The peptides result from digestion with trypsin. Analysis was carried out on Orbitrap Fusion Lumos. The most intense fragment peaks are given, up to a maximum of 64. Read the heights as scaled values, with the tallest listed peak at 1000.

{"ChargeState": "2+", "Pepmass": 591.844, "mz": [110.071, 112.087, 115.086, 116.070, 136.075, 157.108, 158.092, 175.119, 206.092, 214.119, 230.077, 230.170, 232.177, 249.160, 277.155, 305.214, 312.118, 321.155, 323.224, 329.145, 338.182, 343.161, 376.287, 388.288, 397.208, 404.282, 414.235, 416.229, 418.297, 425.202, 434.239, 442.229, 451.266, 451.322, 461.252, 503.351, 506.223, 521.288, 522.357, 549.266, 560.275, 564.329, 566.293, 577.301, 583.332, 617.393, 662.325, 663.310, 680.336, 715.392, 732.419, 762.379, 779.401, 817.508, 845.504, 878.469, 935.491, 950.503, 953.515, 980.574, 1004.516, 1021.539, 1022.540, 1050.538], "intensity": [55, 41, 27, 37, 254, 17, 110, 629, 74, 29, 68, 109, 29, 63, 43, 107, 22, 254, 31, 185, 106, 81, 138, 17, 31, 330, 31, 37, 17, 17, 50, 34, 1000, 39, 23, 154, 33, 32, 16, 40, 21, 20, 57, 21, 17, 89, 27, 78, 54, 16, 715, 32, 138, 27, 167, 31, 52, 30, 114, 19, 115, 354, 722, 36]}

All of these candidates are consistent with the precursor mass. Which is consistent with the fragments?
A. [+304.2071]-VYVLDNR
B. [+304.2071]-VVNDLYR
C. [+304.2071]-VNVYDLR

Candidate B: [+304.2071]-VVNDLYR. The counts of b and y ions that match are 3 for A, 11 for B and 5 for C.

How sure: 99%
Marked peaks:
  175.119 y1
  338.182 y2
  451.266 y3
  566.293 y4
  680.336 y5
  779.401 y6
  404.282 b1
  503.351 b2
  617.393 b3
  732.419 b4
  845.504 b5
  157.108 y1-H2O
  158.092 y1-NH3
  321.155 y2-NH3
  434.239 y3-NH3
  549.266 y4-NH3
  662.325 y5-H2O
  663.310 y5-NH3
  762.379 y6-NH3
  715.392 b4-NH3
  376.287 a1
  817.508 a5
  583.332 prec-NH3^2
  214.119 int VN
  230.077 int ND
  249.160 int LY-CO
  277.155 int LY
  329.145 int VND
  343.161 int NDL
  442.229 int VNDL
  506.223 int NDLY
  112.087 R-NH3 immonium
  136.075 Y immonium
  305.214 whole tag